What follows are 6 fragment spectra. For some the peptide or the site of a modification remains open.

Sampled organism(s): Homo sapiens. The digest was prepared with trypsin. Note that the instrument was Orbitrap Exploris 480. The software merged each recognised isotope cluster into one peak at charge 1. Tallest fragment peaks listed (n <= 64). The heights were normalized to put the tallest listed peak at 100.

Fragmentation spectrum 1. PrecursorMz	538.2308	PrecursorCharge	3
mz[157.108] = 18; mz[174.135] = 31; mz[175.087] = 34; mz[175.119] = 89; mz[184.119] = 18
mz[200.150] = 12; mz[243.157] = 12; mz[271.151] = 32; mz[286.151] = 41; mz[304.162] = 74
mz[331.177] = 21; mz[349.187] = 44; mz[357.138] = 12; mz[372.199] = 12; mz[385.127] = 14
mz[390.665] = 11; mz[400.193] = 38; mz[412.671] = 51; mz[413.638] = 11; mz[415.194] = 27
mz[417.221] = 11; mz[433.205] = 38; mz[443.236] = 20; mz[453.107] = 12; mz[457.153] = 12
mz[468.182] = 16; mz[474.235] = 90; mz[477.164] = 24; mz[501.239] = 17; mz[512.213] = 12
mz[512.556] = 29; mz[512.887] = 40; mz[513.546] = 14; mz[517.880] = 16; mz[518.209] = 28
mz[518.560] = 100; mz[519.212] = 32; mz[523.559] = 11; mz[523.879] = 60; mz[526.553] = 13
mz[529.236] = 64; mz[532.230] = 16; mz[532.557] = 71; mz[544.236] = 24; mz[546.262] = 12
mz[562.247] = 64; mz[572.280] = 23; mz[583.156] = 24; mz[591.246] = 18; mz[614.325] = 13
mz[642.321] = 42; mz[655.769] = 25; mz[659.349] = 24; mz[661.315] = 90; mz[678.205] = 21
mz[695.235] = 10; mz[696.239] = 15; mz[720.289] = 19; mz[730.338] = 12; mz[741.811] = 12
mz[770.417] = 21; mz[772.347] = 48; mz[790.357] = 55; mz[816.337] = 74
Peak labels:
- 175.119: y1
- 304.162: y2
- 433.205: y3
- 562.247: y4
- 661.315: y5
- 790.357: y6
- 271.151: b2
- 400.193: b3
- 695.235: b5
- 157.108: y1-H2O
- 286.151: y2-H2O
- 415.194: y3-H2O
- 544.236: y4-H2O
- 772.347: y6-H2O
- 678.205: b5-NH3
- 243.157: a2
- 372.199: a3
- 532.230: prec-H2O^3
- 532.557: prec-NH3^3
Proposed peptides:
1. RNEELKEVEEER and an iron(III) ion in place of three protons (+52.911 Da), position not fixed by the fragments (very likely)

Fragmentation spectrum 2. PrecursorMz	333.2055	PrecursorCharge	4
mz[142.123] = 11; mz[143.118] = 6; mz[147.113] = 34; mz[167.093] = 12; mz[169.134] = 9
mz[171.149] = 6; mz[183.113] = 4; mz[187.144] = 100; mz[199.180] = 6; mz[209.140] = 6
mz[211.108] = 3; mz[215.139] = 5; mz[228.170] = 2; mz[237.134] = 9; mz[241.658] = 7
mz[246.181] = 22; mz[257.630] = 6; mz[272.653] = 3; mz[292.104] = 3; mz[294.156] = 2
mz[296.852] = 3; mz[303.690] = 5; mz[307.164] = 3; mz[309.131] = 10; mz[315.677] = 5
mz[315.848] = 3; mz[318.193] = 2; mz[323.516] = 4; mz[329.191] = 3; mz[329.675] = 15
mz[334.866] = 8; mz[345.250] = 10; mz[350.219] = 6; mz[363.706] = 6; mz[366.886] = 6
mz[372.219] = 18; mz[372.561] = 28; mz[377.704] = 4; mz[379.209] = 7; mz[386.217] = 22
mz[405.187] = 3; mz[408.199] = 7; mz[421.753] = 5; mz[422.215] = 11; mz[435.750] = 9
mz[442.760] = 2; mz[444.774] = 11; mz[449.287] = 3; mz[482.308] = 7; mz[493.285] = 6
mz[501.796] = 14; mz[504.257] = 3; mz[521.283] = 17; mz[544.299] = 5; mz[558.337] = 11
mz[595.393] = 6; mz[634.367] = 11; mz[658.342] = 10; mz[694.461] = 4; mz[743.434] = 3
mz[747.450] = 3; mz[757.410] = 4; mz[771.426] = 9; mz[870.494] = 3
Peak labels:
- 147.113: y1
- 246.181: y2
- 345.250: y3
- 482.308: y4
- 241.658: y4^2
- 595.393: y5
- 694.461: y6
- 444.774: y7^2
- 296.852: y7^3
- 501.796: y8^2
- 334.866: y8^3
- 558.337: y9^2
- 372.561: y9^3
- 215.139: b2
- 493.285: b8^2
- 329.191: b8^3
- 228.170: y2-H2O
- 187.144: a2
- 209.140: int HV-CO
- 237.134: int HV
- 294.156: int H(+57.02)V
- 309.131: int NH(+57.02)
- 350.219: int VLH
- 408.199: int NH(+57.02)V
- 422.215: int LNH(+57.02)
- 449.287: int VLHV
- 521.283: int LNH(+57.02)V
- 544.299: int H(+57.02)VLH
Proposed peptides:
1. TILNH(+57.02)VLHVVK (very likely)
Monoisotopic mass: 1328.7929 Da; Mass error: +0.0 ppm

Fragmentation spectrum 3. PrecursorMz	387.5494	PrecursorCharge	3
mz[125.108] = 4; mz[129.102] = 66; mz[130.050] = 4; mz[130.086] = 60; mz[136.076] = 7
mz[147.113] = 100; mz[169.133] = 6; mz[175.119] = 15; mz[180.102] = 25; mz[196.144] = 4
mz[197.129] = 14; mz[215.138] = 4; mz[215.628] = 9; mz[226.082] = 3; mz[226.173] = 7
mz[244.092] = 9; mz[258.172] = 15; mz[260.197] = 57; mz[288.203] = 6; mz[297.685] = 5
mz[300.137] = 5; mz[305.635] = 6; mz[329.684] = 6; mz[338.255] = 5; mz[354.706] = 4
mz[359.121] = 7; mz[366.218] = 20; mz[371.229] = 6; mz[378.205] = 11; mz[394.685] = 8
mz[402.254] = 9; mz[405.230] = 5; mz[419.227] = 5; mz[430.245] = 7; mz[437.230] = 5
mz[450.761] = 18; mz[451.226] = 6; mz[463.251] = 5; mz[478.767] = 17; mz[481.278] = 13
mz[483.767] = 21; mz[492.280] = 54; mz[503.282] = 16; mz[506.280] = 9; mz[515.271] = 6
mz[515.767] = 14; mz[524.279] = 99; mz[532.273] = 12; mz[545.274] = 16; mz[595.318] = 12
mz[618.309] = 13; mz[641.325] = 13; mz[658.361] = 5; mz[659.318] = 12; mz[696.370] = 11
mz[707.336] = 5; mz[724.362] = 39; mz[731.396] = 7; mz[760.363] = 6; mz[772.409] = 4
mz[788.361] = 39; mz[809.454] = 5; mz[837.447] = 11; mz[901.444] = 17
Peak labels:
- 147.113: y1
- 260.197: y2
- 503.282: y4
- 618.309: y5
- 731.396: y6
- 524.279: y8^2
- 430.245: b3
- 215.628: b3^2
- 658.361: b5
- 329.684: b5^2
- 772.409: b6
- 901.444: b7
- 451.226: b7^2
- 129.102: y1-H2O
- 130.086: y1-NH3
- 371.229: y3-H2O
- 515.271: y8-H2O^2
- 515.767: y8-NH3^2
- 402.254: a3
- 226.082: int NE-H2O
- 244.092: int NE
- 359.121: int DNE
- 545.274: int MK(+57.02)LD
Proposed peptides:
1. IMK(+57.02)LDNEIK (toss-up)
2. IM(+57.02)KLDNEIK (long shot)

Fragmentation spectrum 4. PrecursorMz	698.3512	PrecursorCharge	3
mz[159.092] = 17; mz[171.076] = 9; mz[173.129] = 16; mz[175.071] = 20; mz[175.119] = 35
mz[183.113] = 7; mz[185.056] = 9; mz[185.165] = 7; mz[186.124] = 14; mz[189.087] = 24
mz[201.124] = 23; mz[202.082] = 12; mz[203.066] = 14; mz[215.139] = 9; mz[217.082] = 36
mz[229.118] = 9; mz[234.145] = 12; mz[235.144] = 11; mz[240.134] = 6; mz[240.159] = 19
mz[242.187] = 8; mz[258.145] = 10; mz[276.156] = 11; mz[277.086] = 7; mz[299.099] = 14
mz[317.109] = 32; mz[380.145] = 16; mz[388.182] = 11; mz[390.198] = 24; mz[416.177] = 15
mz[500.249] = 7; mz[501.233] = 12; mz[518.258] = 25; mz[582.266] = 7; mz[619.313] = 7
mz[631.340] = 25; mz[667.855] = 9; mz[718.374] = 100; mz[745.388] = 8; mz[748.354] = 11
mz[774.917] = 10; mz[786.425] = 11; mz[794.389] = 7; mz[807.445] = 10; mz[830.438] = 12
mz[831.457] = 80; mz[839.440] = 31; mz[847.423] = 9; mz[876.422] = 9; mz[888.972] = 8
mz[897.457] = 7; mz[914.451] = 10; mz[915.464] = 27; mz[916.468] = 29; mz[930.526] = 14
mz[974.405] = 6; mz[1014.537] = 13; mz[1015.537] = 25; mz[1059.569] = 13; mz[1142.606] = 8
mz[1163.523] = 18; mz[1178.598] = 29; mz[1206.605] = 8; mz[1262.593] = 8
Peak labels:
- 276.156: y2
- 390.198: y3
- 518.258: y4
- 631.340: y5
- 718.374: y6
- 831.457: y7
- 930.526: y8
- 1059.569: y9
- 1206.605: y10
- 667.855: y11^2
- 774.917: y13^2
- 839.440: y14^2
- 888.972: y15^2
- 203.066: b2
- 317.109: b3
- 416.177: b4
- 1163.523: b10
- 582.266: b10^2
- 1262.593: b11
- 258.145: y2-H2O
- 500.249: y4-H2O
- 501.233: y4-NH3
- 1142.606: y10-CH4SO
- 807.445: y14-CH4SO^2
- 830.438: y14-H2O^2
- 185.056: b2-H2O
- 299.099: b3-H2O
- 175.071: a2
- 388.182: a4
- 173.129: int IS-CO
- 183.113: int IS-H2O
- 201.124: int IS
- 202.082: int SN
- 215.139: int TL
- 229.118: int VE
- 242.187: int LK
- 277.086: int M(+15.99)E
Proposed peptides:
1. N(+0.98)SNVETLKM(+15.99)EVISLQNEK (likely)
2. NSN(+0.98)VETLKM(+15.99)EVISLQNEK (long shot)

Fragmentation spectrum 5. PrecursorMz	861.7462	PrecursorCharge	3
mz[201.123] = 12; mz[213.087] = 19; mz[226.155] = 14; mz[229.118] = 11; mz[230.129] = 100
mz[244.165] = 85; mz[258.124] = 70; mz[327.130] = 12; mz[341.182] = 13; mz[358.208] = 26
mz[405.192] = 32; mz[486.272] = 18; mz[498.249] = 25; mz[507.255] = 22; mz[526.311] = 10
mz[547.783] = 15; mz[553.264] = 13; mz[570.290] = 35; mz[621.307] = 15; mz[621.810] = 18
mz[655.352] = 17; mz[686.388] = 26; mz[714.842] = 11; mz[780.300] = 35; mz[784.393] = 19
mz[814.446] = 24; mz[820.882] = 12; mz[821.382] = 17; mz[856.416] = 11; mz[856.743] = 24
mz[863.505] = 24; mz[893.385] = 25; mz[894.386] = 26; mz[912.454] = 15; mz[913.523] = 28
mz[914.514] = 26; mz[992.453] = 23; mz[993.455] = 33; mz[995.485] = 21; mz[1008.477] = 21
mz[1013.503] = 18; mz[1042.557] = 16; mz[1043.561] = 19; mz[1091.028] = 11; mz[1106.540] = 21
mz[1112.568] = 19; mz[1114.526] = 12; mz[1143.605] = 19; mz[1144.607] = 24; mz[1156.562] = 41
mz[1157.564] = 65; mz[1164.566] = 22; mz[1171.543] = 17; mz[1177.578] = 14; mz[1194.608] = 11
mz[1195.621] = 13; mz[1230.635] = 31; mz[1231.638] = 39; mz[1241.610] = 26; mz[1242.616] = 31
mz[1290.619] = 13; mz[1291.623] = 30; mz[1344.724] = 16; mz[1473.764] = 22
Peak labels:
- 244.165: y2
- 358.208: y3
- 570.290: y5
- 1156.562: y10
- 780.300: b6
- 893.385: b7
- 992.453: b8
- 1290.619: b11
- 226.155: y2-H2O
- 341.182: y3-NH3
- 553.264: y5-NH3
- 258.124: b2-H2O
- 405.192: b3-H2O
- 327.130: int NPD
- 894.386: b7+i
Proposed peptides:
1. QFFMED(-18.01)IVLANHPDIFNPDNPK (long shot)
2. QFFME(-18.01)DIVLANHPDIFNPDNPK (long shot)

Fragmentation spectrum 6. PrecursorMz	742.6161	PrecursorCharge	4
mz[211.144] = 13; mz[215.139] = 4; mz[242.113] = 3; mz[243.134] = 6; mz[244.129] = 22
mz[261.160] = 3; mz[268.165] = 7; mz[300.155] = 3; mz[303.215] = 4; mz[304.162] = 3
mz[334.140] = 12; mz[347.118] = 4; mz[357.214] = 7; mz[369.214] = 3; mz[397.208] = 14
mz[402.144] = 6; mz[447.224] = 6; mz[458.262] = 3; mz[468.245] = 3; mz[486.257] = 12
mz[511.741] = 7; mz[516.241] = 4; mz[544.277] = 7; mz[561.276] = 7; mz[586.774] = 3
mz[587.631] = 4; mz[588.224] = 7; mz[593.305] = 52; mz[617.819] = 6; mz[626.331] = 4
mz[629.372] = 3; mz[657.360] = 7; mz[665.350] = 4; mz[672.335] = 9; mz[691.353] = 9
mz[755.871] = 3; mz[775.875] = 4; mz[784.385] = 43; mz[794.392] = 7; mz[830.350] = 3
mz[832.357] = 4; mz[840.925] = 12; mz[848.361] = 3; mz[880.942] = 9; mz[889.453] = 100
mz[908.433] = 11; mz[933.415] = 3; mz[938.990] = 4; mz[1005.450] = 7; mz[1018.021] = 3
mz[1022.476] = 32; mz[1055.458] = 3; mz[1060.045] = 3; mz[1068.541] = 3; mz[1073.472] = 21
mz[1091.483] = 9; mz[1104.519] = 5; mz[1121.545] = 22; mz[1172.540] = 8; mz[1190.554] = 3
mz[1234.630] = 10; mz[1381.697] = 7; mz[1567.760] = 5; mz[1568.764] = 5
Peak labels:
- 303.215: y2
- 665.350: y6
- 794.392: y7
- 908.433: y8
- 1022.476: y9
- 511.741: y9^2
- 1121.545: y10
- 561.276: y10^2
- 1234.630: y11
- 617.819: y11^2
- 1381.697: y12
- 691.353: y12^2
- 755.871: y13^2
- 1567.760: y14
- 784.385: y14^2
- 840.925: y15^2
- 889.453: y16^2
- 593.305: y16^3
- 938.990: y17^2
- 626.331: y17^3
- 1018.021: y19^2
- 1068.541: y20^2
- 244.129: b3
- 357.214: b4
- 486.257: b5
- 672.335: b6
- 933.415: b8
- 1091.483: b10
- 1190.554: b11
- 1005.450: y9-NH3
- 1104.519: y10-NH3
- 775.875: y14-NH3^2
- 880.942: y16-NH3^2
- 468.245: b5-H2O
- 1073.472: b10-H2O
- 1172.540: b11-H2O
- 458.262: a5
- 211.144: int PI
- 215.139: int LE-CO
- 243.134: int LE
- 261.160: int FL
- 268.165: int PIG
- 300.155: int IGE
- 334.140: int GEF
- 347.118: int WC(+57.02)
- 397.208: int PIGE
- 447.224: int IGEF
- 544.277: int PIGEF
- 657.360: int PIGEFL
- 1568.764: y14+i
Proposed peptides:
1. SGVLEWC(+57.02)TGTVPIGEFLVNNED(-18.01)GAHKR (likely)
2. SGVLEWC(+57.02)TGTVPIGEFLVNNE(-18.01)DGAHKR (long shot)